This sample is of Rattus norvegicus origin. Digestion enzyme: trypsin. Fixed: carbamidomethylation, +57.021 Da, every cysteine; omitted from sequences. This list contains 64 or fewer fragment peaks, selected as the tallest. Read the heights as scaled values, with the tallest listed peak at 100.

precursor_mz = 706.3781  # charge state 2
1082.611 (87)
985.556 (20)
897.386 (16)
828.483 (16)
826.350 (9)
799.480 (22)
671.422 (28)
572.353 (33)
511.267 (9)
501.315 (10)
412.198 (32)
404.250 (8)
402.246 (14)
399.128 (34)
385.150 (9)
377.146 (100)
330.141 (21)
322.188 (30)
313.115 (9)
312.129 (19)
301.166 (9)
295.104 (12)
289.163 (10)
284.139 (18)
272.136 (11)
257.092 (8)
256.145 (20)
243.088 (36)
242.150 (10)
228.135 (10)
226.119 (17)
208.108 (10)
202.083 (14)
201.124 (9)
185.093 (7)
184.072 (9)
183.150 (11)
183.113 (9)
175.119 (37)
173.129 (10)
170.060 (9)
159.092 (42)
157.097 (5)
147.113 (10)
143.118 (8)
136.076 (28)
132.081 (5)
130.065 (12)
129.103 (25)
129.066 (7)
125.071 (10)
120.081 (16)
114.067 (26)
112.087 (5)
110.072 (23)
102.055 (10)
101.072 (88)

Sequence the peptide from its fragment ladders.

Converting the precursor at m/z 706.3781 (2+) to neutral mass gives 1410.742 Da.

Series: y; read from: C-terminus; start: water plus a proton (19.018):
y1 175.119: +156.101 = R
y2 289.163: +114.044 = N
y3 402.246: +113.083 = L/I
y4 501.315: +99.069 = V
y5 572.353: +71.038 = A
y6 671.422: +99.069 = V
y7 799.480: +128.058 = Q
y8 985.556: +186.076 = W
y9 1082.611: +97.055 = P
Beyond the last y ion, up to the whole peptide (MH+): 329.14 = a gap (residues unknown)

From the N-terminus, the b series, with one proton (1.007) as its origin:
b2 202.083: +201.076 = a gap that could be N + S
b3 330.141: +128.058 = Q

Reading, N- to C-terminus: {201.076}QPWQVAVLNR (unresolved stretches are given as masses). I and L are not distinguished.

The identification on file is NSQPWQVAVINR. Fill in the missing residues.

NS accounts for the 201.076 gap (calc. 201.075).
Whole peptide: calculated 1410.737 Da, measured 1410.742.

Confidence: very strong, 99%
Matched peaks: 101.072: immonium Q, 1082.611: y9, 159.092: immonium W, 175.119: y1, 572.353: y5, 412.198: internal QPW, 671.422: y6, 799.480: y7, 330.141: b3, 985.556: y8, 312.129: b3-18, 202.083: b2, 402.246: y3, 272.136: y2-17, 501.315: y4, 289.163: y2, 184.072: b2-18, 511.267: internal PWQV, 313.115: b3-17, 112.087: immonium R-17